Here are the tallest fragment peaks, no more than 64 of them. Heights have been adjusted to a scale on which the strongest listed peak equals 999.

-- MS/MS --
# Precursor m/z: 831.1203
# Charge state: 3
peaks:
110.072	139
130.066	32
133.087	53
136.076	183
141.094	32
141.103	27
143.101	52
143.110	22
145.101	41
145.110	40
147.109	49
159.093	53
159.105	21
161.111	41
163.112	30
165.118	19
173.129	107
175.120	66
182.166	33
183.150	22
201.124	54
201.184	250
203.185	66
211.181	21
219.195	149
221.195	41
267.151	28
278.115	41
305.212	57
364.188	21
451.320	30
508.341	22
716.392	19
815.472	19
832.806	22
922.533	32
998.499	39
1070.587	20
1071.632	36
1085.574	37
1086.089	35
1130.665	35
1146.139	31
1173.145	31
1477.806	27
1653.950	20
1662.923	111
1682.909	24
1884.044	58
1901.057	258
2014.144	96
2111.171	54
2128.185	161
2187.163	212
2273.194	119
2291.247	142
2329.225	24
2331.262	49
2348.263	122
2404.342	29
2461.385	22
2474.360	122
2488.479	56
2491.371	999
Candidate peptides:
1) SLYNLGGSK[iTRAQ8plex]RISISTSGGSFR, highly likely, 90%
Modifications: an iTRAQ 8-plex tag on K9
Elemental formula: C101[13C]7H179N32[15N]O34
Explained intensity: 49%
Organism: Homo sapiens
Measured neutral mass: 2490.339 Da
Fragment matches:
m/z 136.076: imm(Y)
m/z 173.129: a2
m/z 175.120: y1
m/z 201.124: b2
m/z 305.212: cleaved tag
m/z 364.188: b3
m/z 922.533: y15++
m/z 998.499: y10
m/z 1146.139: y19++
m/z 1884.044: y16-NH3
m/z 1901.057: y16
m/z 2014.144: y17
m/z 2111.171: y18-NH3
m/z 2128.185: y18
m/z 2291.247: y19
m/z 2404.342: y20
m/z 2491.371: parent

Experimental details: Species sampled: Homo sapiens. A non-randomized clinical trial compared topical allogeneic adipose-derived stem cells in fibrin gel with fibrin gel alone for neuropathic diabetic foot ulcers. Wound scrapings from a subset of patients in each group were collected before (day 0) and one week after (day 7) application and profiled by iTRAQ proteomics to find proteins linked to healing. The proteins underwent trypsin digestion. The peptides were measured on Q Exactive. These are deconvoluted peaks, so an ion of higher charge, the precursor included, can appear at its 1+ m/z.